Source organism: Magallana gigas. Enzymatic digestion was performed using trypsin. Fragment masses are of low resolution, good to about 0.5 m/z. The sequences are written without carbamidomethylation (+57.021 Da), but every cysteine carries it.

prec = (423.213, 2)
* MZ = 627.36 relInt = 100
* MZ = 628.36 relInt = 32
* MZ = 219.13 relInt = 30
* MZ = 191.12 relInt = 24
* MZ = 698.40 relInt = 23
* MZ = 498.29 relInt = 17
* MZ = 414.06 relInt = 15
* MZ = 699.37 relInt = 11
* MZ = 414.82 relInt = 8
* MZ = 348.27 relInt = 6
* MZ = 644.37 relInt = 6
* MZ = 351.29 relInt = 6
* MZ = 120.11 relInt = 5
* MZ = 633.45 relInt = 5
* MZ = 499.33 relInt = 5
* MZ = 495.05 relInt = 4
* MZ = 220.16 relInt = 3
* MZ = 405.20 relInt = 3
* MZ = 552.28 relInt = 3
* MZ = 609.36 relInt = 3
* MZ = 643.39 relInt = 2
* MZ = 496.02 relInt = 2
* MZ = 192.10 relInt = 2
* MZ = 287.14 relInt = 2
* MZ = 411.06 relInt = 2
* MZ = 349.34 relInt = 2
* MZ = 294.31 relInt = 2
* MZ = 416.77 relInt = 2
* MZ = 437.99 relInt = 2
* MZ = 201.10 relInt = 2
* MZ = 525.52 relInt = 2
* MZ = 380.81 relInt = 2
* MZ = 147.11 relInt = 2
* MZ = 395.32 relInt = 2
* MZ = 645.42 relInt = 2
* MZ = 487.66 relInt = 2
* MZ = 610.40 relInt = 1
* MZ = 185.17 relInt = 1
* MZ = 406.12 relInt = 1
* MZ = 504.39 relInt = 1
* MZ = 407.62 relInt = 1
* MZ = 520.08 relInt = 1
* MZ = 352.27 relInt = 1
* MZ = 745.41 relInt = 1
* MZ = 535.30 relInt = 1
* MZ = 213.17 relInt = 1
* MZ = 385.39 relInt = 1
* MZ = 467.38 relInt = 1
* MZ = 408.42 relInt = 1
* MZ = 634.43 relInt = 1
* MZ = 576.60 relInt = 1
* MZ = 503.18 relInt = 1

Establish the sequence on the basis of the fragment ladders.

At charge 2+, a precursor m/z of 423.213 gives a neutral mass of 844.411 Da.

Starting from water plus a proton (19.018), the y series reads from the C-terminus:
y ion 351.29: +332.27 = a gap that this step does not resolve
y ion 498.29: +147.00 = F
y ion 627.36: +129.07 = E
y ion 698.40: +71.04 = A
Intact peptide (MH+) less the final y ion: 147.02 = F

Here is the b series, read from the N-terminus and starting from a proton (1.007):
b2 219.13: +218.12 = possibly A + F, or A + M(+15.99), or M + S (order not shown)
b3 348.27: +129.14 = E
b5 552.28: +204.01 = possibly F + G, or G + M(+15.99) (order not shown)
b6 699.37: +147.09 = F
Whole peptide (MH+, less water) minus the last b ion: 128.04 = K/Q

Across the two ladders, b 552.28 to the complement of y 351.29: 57.14 = G

The matching peptide is FAEFGFK; 844.412 Da is its calculated mass. Note that the steps do not separate K from Q.

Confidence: near certain, 99%
Interpreted peaks:
ion	m/z
a2	191.12
b2	219.13
b3	348.27
y3	351.29
y3 13C	352.27
precursor-H2O²⁺	414.06
y4	498.29
y4 13C	499.33
b5	552.28
y5-H2O	609.36
y5-H2O 13C	610.40
y5	627.36
y5 13C	628.36
y6	698.40
b6	699.37